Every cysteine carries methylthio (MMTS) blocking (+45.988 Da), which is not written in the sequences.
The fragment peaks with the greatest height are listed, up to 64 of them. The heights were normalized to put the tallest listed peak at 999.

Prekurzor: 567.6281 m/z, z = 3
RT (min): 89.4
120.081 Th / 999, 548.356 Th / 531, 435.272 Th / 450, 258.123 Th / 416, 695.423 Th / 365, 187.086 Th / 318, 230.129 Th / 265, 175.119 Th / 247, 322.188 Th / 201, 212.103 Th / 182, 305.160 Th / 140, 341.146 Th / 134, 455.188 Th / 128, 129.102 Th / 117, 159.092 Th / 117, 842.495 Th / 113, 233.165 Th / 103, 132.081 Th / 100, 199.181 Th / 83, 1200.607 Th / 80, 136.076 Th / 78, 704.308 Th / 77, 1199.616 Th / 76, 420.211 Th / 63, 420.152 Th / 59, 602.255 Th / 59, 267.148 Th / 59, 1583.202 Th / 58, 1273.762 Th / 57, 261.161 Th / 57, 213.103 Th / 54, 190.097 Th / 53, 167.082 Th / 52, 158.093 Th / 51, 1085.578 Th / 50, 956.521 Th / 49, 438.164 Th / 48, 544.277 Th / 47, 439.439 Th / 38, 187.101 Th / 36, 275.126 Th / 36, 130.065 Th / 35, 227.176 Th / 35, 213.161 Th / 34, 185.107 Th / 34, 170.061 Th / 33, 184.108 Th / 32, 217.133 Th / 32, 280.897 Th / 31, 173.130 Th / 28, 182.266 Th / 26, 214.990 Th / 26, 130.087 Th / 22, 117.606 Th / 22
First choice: AWFPNENFFIIFR (90%)
Modifications: none | Elemental formula: C86H113N19O18 | Calculated mass: 1699.8511 Da | Precursor mass error: +6.7 ppm | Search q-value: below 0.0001 | From protein: Uncharacterized protein LOC113472388 (LOC113472388, A0A3Q0JHN8) | Organism: Diaphorina citri | Precursor neutral mass: 1699.862 Da | Stretches of unproven order: A1-W2, F3-P4, E6-N7
Annotated peaks:
120.081,imm(F)
548.356,y(4)+
435.272,y(3)+
258.123,b(2)+
695.423,y(5)+
230.129,a(2)+
175.119,y(1)+
322.188,y(2)+
212.103,internal PN
305.160,y(2)-NH3+
341.146,internal PNE
455.188,internal PNEN
159.092,imm(W)
842.495,y(6)+
233.165,internal FI-CO
199.181,internal II-CO
1199.616,y(9)+
602.255,internal PNENF
261.161,internal FI
158.093,y(1)-NH3+
1085.578,y(8)+
227.176,internal II
184.108,internal PN-CO

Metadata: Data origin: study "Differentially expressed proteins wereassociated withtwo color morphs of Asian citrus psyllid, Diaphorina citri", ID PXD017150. The sample originates from Diaphorina citri. Enzymatic digestion was performed using trypsin. For these measurements the instrument was Q Exactive.